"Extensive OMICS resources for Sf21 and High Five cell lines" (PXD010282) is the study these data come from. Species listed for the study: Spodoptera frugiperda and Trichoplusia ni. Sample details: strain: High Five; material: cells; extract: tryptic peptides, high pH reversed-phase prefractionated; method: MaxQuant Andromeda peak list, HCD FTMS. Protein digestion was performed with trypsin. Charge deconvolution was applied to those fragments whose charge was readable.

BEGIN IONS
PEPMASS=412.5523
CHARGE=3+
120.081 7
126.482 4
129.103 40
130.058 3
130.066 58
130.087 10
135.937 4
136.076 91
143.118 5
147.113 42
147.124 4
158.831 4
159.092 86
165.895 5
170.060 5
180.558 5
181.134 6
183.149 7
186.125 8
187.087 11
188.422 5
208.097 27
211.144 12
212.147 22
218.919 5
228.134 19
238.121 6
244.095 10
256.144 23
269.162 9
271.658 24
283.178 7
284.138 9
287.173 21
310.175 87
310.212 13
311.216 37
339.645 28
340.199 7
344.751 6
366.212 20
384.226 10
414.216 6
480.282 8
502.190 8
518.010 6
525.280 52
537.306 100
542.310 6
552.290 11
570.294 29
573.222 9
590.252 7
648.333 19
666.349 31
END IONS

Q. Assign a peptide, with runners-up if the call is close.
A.
  KGTPWEGGLYK: 99%

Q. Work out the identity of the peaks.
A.
147.113	y1+
310.175	y2+
480.282	y4+
537.306	y5+
666.349	y6+
186.125	b2+
287.173	b3+
384.226	b4+
129.103	y1-H2O+
130.087	y1-NH3+
648.333	y6-H2O+
269.162	b3-H2O+
366.212	b4-H2O+
552.290	b5-H2O+
228.134	internal GGL
244.095	internal EGG
256.144	internal PW-CO
284.138	internal PW
136.076	Y immonium
159.092	W immonium

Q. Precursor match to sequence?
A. The mass error is +0.4 ppm, as the calculated m/z is 412.5522.

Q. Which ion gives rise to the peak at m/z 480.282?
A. That's y4+ at m/z 480.282, in other words the last 4 residues (GLYK), charge 1+.

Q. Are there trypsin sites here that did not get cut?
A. The chain stayed uncut after K1, which makes 1.

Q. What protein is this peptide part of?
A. SFRICE_003562 (LOC118268950, A0A2H1VQQ8, Spodoptera frugiperda), residues 49 to 59.